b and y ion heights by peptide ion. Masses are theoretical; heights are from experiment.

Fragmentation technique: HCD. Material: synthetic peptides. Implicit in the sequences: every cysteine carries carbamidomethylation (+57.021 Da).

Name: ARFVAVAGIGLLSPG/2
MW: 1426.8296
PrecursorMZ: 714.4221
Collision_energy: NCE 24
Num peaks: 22
173.092 999 y2
228.146 20 b2
260.124 410 y3
373.208 20 y4
443.269 30 b9^2
471.780 120 b10^2
474.282 30 b4
528.322 280 b11^2
543.314 50 y6
545.319 30 b5
584.864 200 b12^2
628.380 290 b13^2
644.388 70 b6
676.906 20 b14^2
715.425 70 b7
772.446 40 b8
784.456 30 y9
885.531 130 b9
942.552 120 b10
1055.636 200 b11
1168.720 390 b12
1255.752 829 b13

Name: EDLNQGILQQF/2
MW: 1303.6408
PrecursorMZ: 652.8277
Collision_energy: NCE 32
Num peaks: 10
166.086 999 y1
245.077 320 b2
294.145 549 y2
358.161 130 b3
472.204 90 b4
535.287 80 y4
600.262 140 b5
657.284 290 b6
770.368 320 b7
883.452 100 b8

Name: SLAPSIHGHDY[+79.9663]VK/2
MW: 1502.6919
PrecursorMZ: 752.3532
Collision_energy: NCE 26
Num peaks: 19
147.113 70 y1
201.123 190 b2
246.181 20 y2
272.160 90 b3
489.211 60 y3
568.250 20 y9^2
604.238 30 y4
616.777 999 y10^2
629.766 60 b11^2
652.295 450 y11^2
679.300 50 b12^2
706.388 60 b7
708.837 20 y12^2
741.297 20 y5
798.318 120 y6
935.377 140 y7
1015.496 30 b10
1135.493 20 y9
1232.546 190 y10

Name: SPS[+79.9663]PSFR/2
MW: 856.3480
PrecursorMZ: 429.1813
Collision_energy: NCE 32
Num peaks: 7
175.119 130 y1
185.092 290 b2
253.640 220 y4^2
322.187 70 y2
352.090 20 b3
409.219 240 y3
506.272 999 y4